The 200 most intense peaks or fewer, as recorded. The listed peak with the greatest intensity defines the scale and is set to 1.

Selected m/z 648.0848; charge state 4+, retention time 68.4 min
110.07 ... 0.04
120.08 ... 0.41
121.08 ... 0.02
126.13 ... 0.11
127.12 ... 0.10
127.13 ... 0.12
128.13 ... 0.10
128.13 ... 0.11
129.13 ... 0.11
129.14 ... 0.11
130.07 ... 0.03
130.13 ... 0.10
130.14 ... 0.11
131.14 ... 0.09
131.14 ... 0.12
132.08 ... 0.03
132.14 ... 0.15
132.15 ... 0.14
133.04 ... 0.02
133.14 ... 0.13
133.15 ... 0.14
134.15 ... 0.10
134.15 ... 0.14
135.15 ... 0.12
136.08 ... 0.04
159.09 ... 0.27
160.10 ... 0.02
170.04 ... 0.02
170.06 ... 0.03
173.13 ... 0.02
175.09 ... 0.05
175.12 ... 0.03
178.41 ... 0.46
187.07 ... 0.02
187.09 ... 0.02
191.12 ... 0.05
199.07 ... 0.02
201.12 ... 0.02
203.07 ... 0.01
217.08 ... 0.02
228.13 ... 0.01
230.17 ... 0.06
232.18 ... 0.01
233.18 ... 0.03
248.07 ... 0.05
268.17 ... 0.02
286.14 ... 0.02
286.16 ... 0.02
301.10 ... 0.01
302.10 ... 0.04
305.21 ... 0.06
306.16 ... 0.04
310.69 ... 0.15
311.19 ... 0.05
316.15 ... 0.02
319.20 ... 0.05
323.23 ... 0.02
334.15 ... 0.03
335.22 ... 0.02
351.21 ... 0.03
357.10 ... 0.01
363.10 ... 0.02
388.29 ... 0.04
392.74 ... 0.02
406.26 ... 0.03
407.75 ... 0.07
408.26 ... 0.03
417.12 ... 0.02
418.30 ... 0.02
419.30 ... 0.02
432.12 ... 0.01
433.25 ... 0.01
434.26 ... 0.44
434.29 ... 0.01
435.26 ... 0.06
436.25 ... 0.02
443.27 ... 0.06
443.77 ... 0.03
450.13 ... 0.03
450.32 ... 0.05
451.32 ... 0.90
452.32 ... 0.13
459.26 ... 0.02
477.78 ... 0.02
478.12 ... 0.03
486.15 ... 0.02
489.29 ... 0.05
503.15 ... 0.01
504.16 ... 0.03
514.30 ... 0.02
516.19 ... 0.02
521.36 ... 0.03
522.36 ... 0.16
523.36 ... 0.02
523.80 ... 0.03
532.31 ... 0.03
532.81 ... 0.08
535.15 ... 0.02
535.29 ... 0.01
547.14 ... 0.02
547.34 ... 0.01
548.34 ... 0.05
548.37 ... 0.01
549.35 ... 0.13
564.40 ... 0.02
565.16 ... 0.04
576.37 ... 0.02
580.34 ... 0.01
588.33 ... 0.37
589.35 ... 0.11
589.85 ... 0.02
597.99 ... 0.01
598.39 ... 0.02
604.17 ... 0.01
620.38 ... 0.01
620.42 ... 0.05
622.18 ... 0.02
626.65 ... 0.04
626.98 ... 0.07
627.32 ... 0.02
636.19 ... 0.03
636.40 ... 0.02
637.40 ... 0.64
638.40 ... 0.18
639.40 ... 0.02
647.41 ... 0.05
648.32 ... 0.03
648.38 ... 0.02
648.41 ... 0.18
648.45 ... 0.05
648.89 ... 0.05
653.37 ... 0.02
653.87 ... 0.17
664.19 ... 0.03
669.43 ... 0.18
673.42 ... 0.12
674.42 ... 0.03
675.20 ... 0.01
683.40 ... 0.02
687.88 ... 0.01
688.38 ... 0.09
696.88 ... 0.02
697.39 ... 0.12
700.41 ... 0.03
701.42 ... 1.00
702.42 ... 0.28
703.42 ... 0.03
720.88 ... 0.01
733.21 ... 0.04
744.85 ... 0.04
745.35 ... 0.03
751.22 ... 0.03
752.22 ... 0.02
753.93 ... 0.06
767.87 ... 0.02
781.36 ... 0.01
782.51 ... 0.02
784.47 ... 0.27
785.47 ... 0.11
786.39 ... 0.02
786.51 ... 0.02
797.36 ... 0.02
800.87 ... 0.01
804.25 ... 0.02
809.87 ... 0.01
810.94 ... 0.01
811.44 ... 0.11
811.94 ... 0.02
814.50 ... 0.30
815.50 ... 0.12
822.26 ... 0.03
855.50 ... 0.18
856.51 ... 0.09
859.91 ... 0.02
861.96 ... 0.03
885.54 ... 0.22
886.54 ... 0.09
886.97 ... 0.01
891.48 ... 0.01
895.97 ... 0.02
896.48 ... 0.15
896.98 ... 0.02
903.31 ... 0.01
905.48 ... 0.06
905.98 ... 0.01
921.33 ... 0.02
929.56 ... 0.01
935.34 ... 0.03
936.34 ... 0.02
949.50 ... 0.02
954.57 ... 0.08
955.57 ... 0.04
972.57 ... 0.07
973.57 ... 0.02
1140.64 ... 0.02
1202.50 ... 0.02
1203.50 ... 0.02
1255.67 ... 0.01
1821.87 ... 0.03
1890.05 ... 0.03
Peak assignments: y1 = 451.32; y2 = 637.40; y2++ = 319.20; y3 = 784.47; y3++ = 392.74; y4 = 855.50; y5 = 954.57; y7 = 1140.64; y8 = 1255.67; b1 = 434.26; b3 = 588.33; b4 = 701.42; b5 = 814.50; b6 = 885.54; b7 = 972.57; y1-NH3 = 434.29; y2-NH3++ = 310.69; y11-NH3++ = 800.87; b4-H2O = 683.40; a1 = 406.26; a4 = 673.42; a5 = 786.51; internal GE = 187.07; internal SD = 203.07; internal SC[Carbamidomethyl] = 248.07; internal PGL = 268.17; internal GEV = 286.14; internal DGE = 302.10; internal FW-CO = 306.16; internal FW = 334.15; internal C[Carbamidomethyl]SD = 363.10; internal DDGE = 417.12; internal SC[Carbamidomethyl]SD = 450.13; internal C[Carbamidomethyl]SDD = 478.12; imm. F = 120.08; imm. C(cam) = 133.04; imm. W = 159.09; whole tag = 305.21; tag reporter = 126.13; tag reporter = 127.12; tag reporter = 127.13; tag reporter = 128.13; tag reporter = 128.13; tag reporter = 129.13; tag reporter = 129.14; tag reporter = 130.13; tag reporter = 130.14; tag reporter = 131.14; tag reporter = 131.14; tag reporter = 132.14; tag reporter = 132.15; tag reporter = 133.14; tag reporter = 133.15; tag reporter = 134.15; tag reporter = 134.15; tag reporter = 135.15; imm. F isotope = 121.08; imm. W isotope = 160.10; y2-NH3++ isotope = 311.19; b1 isotope = 435.26; y1 isotope = 452.32; y2 isotope = 638.40; y2 2nd isotope = 639.40; a4 isotope = 674.42; b4 isotope = 702.42; b4 2nd isotope = 703.42; y3 isotope = 785.47; b5 isotope = 815.50; y4 isotope = 856.51; b6 isotope = 886.54; y5 isotope = 955.57; b7 isotope = 973.57
Best candidate: [TMTpro]-EPGLLASC[Carbamidomethyl]SDDGEVAFWK[TMTpro]
Confidence: confident
PTMs: a TMTpro tag on the N-terminus, carbamidomethylation on C8 and a TMTpro tag on K18 | Molecular formula: C103[13C]14H179N23[15N]4O36S | Calculated mass: 2588.3078 Da | Error: +0.9 ppm | Intensity explained: 66% | Bonds covered: 13 of 17 | Neutral mass: 2588.310 Da | Residues the ladder does not order: P2-G3, C8-D10, G12-E13

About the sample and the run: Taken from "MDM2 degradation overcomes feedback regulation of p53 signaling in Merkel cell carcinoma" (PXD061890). The analysed material came from Homo sapiens. Enzymatic digestion was performed using trypsin. The spectra come from Orbitrap Fusion Lumos, and fragmentation was by HCD.